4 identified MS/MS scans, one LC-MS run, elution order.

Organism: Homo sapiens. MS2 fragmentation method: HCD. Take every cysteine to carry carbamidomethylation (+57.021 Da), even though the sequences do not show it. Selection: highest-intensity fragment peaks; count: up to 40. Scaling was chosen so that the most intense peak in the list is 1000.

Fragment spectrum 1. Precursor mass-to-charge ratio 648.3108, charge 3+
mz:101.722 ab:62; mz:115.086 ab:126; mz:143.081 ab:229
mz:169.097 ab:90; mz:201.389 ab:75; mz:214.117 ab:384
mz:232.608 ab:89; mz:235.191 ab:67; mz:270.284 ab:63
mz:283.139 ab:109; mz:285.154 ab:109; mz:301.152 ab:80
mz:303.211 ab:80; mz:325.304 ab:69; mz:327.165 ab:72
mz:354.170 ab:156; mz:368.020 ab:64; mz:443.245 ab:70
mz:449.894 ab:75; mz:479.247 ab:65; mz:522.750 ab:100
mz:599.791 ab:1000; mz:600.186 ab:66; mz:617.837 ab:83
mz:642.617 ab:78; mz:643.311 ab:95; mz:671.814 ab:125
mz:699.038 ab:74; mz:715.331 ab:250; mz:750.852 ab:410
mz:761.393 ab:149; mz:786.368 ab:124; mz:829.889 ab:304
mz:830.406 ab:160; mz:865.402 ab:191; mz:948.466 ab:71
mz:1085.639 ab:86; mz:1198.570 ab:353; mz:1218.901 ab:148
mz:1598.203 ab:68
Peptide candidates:
* AAAASAASGSPGPGEGSAGGEKR (99%)
Theoretical neutral mass: 1941.9140 Da | Cleavages seen: 12 of 22 | Source protein: Transcription intermediary factor 1-beta (TRIM28, Q13263) | Protein positions: 10-32 | Species: Homo sapiens
Fragment annotation: 599.791 -> y13²⁺, 750.852 -> y17²⁺, 214.117 -> b3, 1198.570 -> y13, 829.889 -> y19²⁺, 715.331 -> y16²⁺, 143.081 -> b2, 865.402 -> y20²⁺, 354.170 -> b5-H2O, 761.393 -> y8, 115.086 -> a2, 671.814 -> y15²⁺, 786.368 -> y18²⁺, 285.154 -> b4, 522.750 -> y11²⁺, 643.311 -> y14²⁺, 303.211 -> y2

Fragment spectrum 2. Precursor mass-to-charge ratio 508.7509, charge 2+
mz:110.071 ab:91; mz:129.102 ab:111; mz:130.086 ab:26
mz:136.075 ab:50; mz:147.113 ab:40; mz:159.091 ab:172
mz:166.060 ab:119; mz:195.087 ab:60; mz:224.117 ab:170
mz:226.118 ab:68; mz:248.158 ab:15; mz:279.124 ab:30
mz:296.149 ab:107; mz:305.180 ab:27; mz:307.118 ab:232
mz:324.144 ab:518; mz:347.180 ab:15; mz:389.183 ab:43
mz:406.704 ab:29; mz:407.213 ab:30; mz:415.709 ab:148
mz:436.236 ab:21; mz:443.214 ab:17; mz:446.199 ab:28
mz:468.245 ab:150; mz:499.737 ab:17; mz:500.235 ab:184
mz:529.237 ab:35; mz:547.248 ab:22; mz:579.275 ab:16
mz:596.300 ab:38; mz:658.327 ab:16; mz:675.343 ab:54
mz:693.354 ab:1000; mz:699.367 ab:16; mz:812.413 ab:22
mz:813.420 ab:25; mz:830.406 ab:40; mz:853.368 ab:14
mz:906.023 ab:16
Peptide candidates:
* WHPQYGTK (99%)
Theoretical neutral mass: 1015.4876 Da | Cleavages seen: 7 of 7 | Source protein: Latexin (LXN, Q9BS40) | Protein positions: 201-208 | Species: Homo sapiens
Fragment annotation: 693.354 -> y6, 324.144 -> b2, 500.235 -> precursor-NH3²⁺, 159.091 -> imm. W, 468.245 -> y4, 415.709 -> y7²⁺, 129.102 -> y1-H2O, 296.149 -> a2, 110.071 -> imm. H, 226.118 -> internal PQ, 675.343 -> y6-H2O, 136.075 -> imm. Y, 830.406 -> y7, 147.113 -> y1, 596.300 -> y5, 406.704 -> y7-H2O²⁺, 446.199 -> internal PQYG, 305.180 -> y3, 130.086 -> y1-NH3, 547.248 -> internal PQYGT, 499.737 -> precursor-H2O²⁺, 579.275 -> y5-NH3, 347.180 -> y6²⁺, 248.158 -> y2

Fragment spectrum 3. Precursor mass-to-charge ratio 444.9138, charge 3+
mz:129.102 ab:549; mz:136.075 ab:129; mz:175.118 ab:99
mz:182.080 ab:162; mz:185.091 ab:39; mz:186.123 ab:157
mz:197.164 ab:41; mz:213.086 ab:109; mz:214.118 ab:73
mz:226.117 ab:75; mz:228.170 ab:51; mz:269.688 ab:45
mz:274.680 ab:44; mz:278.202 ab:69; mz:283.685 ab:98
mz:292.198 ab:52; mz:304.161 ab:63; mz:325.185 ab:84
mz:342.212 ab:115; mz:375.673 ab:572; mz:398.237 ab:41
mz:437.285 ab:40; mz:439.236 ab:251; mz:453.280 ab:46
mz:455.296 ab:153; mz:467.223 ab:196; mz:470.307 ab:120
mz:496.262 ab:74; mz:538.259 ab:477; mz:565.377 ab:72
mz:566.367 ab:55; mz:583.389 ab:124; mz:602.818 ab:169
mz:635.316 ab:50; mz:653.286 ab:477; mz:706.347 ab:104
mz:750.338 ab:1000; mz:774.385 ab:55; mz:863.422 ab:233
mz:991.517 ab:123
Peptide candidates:
* KNVKLPDAYER (99%)
Theoretical neutral mass: 1331.7197 Da | Cleavages seen: 9 of 10 | Source protein: Glucose-6-phosphate 1-dehydrogenase (G6PD, P11413) | Protein positions: 429-439 | Species: Homo sapiens
Fragment annotation: 750.338 -> y6, 375.673 -> y6²⁺, 653.286 -> y5, 538.259 -> y4, 439.236 -> precursor-NH3³⁺, 863.422 -> y7, 467.223 -> y3, 602.818 -> y10²⁺, 186.123 -> internal NV-CO, 455.296 -> internal NVKL, 136.075 -> imm. Y, 583.389 -> b5, 991.517 -> y8, 470.307 -> b4, 342.212 -> b3, 213.086 -> internal PD, 175.118 -> y1, 283.685 -> b5-NH3²⁺, 325.185 -> b3-NH3, 226.117 -> b2-NH3, 496.262 -> y8²⁺, 214.118 -> internal NV, 565.377 -> b5-H2O, 304.161 -> y2, 566.367 -> b5-NH3, 292.198 -> b5²⁺, 228.170 -> internal VK, 453.280 -> b4-NH3, 398.237 -> b7²⁺, 185.091 -> internal PD-CO

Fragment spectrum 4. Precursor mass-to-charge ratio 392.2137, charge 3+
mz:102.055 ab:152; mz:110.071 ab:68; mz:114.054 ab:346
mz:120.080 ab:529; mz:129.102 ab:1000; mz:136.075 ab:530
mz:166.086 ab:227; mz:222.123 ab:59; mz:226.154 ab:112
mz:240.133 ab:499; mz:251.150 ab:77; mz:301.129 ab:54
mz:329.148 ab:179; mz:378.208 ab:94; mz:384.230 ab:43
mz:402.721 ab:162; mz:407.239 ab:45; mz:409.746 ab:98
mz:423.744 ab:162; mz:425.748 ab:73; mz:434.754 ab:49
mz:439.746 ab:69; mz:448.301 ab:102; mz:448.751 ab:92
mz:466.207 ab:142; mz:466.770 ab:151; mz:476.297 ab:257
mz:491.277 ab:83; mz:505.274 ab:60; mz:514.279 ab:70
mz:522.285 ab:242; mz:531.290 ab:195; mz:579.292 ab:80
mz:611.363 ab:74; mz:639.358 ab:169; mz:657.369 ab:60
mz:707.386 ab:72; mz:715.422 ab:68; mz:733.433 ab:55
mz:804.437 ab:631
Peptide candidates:
* [+42.0106]-AEKPKLHYF (99%)
Theoretical neutral mass: 1173.6182 Da | Cleavages seen: 8 of 8 | Source protein: Glutathione S-transferase A1 (GSTA1, P08263) | Protein positions: 2-10 | Species: Homo sapiens
Fragment annotation: 804.437 -> y6, 136.075 -> imm. Y, 120.080 -> imm. F, 114.054 -> b1, 476.297 -> internal PKLH, 522.285 -> y8-H2O²⁺, 166.086 -> y1, 531.290 -> y8²⁺, 329.148 -> y2, 639.358 -> internal PKLHY, 423.744 -> b7²⁺, 402.721 -> y6²⁺, 102.055 -> imm. E, 466.770 -> y7²⁺, 466.207 -> y3, 226.154 -> internal KP, 579.292 -> y4, 251.150 -> internal LH, 707.386 -> y5, 110.071 -> imm. H, 505.274 -> b8²⁺, 301.129 -> internal HY